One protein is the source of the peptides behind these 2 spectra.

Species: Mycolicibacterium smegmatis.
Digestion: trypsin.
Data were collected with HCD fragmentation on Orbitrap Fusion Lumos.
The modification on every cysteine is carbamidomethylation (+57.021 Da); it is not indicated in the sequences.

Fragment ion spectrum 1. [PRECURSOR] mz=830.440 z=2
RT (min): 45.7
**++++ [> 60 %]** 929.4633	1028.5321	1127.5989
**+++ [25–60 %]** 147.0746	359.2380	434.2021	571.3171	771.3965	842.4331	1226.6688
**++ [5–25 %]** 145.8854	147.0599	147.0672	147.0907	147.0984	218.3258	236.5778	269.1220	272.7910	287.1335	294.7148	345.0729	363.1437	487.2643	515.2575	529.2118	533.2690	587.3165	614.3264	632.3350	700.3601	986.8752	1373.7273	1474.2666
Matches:
- GTQFVVVSAAEPDALR [near certain]
Fragment matches: 359.24 is y3, 571.32 is y5, 700.36 is y6, 771.40 is y7, 842.43 is y8, 929.46 is y9, 1028.53 is y10, 1127.60 is y11, 1226.67 is y12, 1373.73 is y13, 287.13 is b3, 434.20 is b4, 533.27 is b5, 632.34 is b6, 269.12 is b3-18, 515.26 is b5-18, 614.33 is b6-18

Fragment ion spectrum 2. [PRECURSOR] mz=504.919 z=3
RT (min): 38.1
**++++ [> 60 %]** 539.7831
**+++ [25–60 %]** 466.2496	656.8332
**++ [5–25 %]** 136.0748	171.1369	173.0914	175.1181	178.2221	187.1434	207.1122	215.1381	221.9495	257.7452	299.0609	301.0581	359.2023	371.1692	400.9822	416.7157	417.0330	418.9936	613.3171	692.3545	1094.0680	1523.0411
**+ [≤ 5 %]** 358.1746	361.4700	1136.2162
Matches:
- EASFFVDRLSGER [near certain]
Fragment matches: 175.12 is y1, 359.20 is y6(2+), 416.72 is y7(2+), 466.25 is y8(2+), 539.78 is y9(2+), 613.32 is y10(2+), 656.83 is y11(2+), 692.35 is y12(2+), 173.09 is a2

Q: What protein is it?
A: Anion-transporting ATPase (MSMEI_6034, I7GFH8).

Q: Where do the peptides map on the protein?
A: GTQFVVVSAAEPDALR (246-261), EASFFVDRLSGER (262-274).

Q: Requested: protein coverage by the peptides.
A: That is 29 of 376 residues, so 8%.